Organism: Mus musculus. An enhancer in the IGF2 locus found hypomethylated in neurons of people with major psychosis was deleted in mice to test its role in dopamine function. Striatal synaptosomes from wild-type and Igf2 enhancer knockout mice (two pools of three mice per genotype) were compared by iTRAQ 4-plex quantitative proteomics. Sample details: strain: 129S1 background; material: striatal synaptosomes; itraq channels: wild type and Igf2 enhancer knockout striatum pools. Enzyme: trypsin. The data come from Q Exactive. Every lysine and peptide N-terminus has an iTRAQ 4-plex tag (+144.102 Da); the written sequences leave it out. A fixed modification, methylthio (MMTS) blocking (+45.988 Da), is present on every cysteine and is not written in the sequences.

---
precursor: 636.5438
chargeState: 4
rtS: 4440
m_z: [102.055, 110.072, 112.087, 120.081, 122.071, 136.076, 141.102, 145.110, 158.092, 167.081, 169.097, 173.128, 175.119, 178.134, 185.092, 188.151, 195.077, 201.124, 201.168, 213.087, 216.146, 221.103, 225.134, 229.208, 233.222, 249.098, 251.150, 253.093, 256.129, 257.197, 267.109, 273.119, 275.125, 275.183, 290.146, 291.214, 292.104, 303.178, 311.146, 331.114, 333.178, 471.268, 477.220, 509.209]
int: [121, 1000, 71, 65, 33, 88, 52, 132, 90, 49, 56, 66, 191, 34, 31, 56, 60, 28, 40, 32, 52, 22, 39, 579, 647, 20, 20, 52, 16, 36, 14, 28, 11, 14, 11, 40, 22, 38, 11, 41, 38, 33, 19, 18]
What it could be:
1. ASPALGSGHHDGSGDSLEM(+15.99)SSLDR (prob. 60%)
Neutral mass: 2542.146 Da
Explained peaks:
175.119: y1
290.146: y2
216.146: b1
303.178: b2
471.268: b4
158.092: y1-NH3
273.119: y2-NH3
188.151: a1
275.183: a2
256.129: int. SPA
102.055: immonium E
110.072: immonium H
112.087: immonium R-NH3
145.110: intact tag